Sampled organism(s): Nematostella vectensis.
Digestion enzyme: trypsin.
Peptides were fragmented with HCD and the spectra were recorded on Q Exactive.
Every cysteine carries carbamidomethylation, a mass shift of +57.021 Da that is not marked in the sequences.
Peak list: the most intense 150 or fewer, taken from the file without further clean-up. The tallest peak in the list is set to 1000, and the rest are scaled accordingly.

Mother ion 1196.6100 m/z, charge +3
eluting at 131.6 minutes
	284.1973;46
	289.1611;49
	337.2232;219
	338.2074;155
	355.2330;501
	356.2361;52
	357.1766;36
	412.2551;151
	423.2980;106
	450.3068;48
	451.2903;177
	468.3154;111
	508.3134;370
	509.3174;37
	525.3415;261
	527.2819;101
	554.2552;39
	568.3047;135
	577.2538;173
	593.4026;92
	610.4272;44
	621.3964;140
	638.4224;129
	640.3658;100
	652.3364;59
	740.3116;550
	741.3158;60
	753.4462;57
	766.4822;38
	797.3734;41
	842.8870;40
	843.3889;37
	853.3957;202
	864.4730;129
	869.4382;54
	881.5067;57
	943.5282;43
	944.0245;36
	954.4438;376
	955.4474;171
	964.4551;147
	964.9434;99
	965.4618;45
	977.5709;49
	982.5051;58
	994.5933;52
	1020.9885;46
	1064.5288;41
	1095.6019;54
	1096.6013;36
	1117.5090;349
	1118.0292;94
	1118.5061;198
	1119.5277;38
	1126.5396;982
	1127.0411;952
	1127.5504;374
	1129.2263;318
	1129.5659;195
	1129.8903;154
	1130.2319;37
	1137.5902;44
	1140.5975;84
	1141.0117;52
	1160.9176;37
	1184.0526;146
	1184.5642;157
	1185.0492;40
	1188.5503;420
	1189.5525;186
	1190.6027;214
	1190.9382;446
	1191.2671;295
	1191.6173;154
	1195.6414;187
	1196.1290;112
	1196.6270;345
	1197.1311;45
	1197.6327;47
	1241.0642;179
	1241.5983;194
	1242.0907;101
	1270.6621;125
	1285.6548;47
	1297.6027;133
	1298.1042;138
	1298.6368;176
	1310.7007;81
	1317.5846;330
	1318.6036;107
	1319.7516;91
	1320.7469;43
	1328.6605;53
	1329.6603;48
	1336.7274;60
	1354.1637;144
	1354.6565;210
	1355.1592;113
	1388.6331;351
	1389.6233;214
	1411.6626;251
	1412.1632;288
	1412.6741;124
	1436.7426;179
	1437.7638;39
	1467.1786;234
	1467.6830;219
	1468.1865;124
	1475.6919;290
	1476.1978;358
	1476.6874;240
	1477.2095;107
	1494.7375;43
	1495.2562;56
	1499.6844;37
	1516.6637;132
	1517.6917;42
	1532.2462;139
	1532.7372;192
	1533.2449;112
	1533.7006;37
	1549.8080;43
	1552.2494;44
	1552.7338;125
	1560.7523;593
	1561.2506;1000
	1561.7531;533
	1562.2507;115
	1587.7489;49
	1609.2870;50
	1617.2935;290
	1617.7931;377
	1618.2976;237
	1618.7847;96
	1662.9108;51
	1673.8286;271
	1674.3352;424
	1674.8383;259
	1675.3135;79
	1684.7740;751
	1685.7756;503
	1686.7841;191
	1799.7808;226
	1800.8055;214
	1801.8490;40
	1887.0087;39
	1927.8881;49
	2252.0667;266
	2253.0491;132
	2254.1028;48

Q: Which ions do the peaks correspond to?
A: y27++ isotope (1561.2506); y19++ (1126.5396); y19++ isotope (1127.0411); y14 (1684.7740); y27++ (1560.7523); y5 (740.3116); y27++ 2nd isotope (1561.7531); y14 isotope (1685.7756); b3 (355.2330); p-H2O+++ isotope (1190.9382); y29++ isotope (1674.3352); y9 (1188.5503); y28++ isotope (1617.7931); y7 (954.4438); y19++ 2nd isotope (1127.5504); b5-NH3 (508.3134); y25++ isotope (1476.1978); y11 (1388.6331); y8 (1117.5090); y10 (1317.5846); p-H2O+++ 2nd isotope (1191.2671); y25++ (1475.6919); y28++ (1617.2935); y24++ isotope (1412.1632); y29++ (1673.8286); y19 (2252.0667); b5 (525.3415); y29++ 2nd isotope (1674.8383); y24++ (1411.6626); y25++ 2nd isotope (1476.6874); y28++ 2nd isotope (1618.2976); y25-NH3++ (1467.1786); y15 (1799.7808); b3-H2O (337.2232); y25-NH3++ isotope (1467.6830); p-H2O+++ (1190.6027); y23++ isotope (1354.6565); y6 (853.3957); y8 isotope (1118.5061); y26++ isotope (1532.7372); y14 2nd isotope (1686.7841); y9 isotope (1189.5525); y21++ (1241.0642); b4-NH3 (451.2903); y4 (577.2538); y7 isotope (955.4474); y20++ isotope (1184.5642); b3-NH3 (338.2074); internal LGIQ (412.2551); y16++ (964.4551); y20++ (1184.0526); y23++ (1354.1637); b6-NH3 (621.3964); y26++ (1532.2462); y22++ isotope (1298.1042); internal PNIKD (568.3047); y22++ (1297.6027); y12 (1516.6637); b6 (638.4224); b8-NH3 (864.4730); y24++ 2nd isotope (1412.6741); y25-NH3++ 2nd isotope (1468.1865); y27++ 3rd isotope (1562.2507); y23++ 2nd isotope (1355.1592); y26++ 2nd isotope (1533.2449); b4 (468.3154); y19-NH3++ (1118.0292); b12 (1336.7274); y5 isotope (741.3158); b8 (881.5067); b9 (994.5933); b3 isotope (356.2361); b9-NH3 (977.5709); y2 (289.1611); y16 (1927.8881); b4-H2O (450.3068); y17++ (1020.9885); internal LLG (284.1973); a6 (610.4272); y27-NH3++ (1552.2494); b17-H2O++ (943.5282); y14++ (842.8870); b17-NH3 (1887.0087); b7 (766.4822); y14++ isotope (843.3889); b5-NH3 isotope (509.3174); b17-H2O++ isotope (944.0245); internal IQD (357.1766)

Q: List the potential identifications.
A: QILLGIQDLLNDPNIKDPAQAEAYTIYCQNR, very high, 99%

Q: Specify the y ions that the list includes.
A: y2, y4, y5, y6, y7, y8, y9, y10, y11, y12, y14, y15, y16, y17, y19, y20, y21, y22, y23, y24, y25, y26, y27, y28 and y29.

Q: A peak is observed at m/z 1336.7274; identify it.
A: The ion b12 gives the peak at m/z 1336.7274; it corresponds to the first 12 residues (QILLGIQDLLND), charge 1+.

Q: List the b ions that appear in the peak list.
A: b3, b4, b5, b6, b7, b8, b9 and b12.